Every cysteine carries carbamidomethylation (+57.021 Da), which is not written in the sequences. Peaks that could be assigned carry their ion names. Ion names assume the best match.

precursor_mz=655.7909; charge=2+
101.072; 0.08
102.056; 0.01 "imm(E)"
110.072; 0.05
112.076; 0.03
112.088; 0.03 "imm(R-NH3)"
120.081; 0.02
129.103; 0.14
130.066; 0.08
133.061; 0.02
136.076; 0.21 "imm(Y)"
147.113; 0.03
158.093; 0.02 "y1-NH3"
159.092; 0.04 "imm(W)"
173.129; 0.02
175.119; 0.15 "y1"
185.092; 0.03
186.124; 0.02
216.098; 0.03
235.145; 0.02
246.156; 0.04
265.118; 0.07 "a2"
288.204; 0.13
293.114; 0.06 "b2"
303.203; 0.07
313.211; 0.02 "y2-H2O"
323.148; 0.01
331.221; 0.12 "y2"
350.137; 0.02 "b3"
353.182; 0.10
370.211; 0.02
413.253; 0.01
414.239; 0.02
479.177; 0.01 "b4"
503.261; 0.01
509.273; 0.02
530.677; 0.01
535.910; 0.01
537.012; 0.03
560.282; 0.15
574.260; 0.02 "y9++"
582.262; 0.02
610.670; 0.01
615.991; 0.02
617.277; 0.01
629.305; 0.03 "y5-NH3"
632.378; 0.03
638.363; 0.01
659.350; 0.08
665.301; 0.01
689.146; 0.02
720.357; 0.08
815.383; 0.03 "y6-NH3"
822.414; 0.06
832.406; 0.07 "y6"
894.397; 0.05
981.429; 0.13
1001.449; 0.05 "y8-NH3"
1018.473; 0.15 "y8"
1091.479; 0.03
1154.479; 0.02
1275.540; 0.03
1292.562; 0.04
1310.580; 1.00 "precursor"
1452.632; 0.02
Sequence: YEGEWAEDRR [0.99]
Mods: none
Precursor error: -1.1 ppm
Cleavages seen: 6 of 9
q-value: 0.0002
Source protein: MORN repeat-containing protein 1 (Tb06.26G9.330, Q587D3)

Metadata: Species sampled: Trypanosoma brucei. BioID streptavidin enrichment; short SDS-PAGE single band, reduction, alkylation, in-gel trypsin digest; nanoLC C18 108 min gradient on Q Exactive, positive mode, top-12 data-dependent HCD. Sample conditions: material: cells; time: bloodstream form. Cleaved with trypsin. The experiment used Q Exactive as its mass spectrometer. The peak lists were processed by MaxQuant, which moves fragments of known charge to their 1+ m/z.